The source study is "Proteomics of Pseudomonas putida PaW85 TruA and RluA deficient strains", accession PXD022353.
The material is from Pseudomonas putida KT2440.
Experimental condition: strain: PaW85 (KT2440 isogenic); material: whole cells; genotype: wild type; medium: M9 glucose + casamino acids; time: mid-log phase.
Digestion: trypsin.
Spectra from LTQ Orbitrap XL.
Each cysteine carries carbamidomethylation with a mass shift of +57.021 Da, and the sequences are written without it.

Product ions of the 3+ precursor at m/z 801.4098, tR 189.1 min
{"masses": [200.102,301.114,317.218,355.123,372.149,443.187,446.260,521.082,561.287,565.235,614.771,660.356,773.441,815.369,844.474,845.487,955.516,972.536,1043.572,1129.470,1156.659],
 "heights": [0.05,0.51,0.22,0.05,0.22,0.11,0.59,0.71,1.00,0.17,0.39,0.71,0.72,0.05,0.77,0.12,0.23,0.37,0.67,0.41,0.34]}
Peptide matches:
1. ANDAAGDGTTTATVLAQAIVN(deam)EGLK	firm
Mods: deamidation on N21
Molecular formula: C100H168N28O40
Matched intensity: 83%
Bonds covered: 12 of 24
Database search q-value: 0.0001
Taxon: Pseudomonas putida
Residues the ladder does not order: A1-D3, G6-V14, G23-K25
Ion assignments:
561.287,y5
844.474,y8
773.441,y7
660.356,y6
1043.572,y10
446.260,y4
301.114,b3
1129.470,b13-18
972.536,y9
1156.659,y11
955.516,y9-17
317.218,y3
372.149,b4
443.187,b5
355.123,b4-17
200.102,internal AQ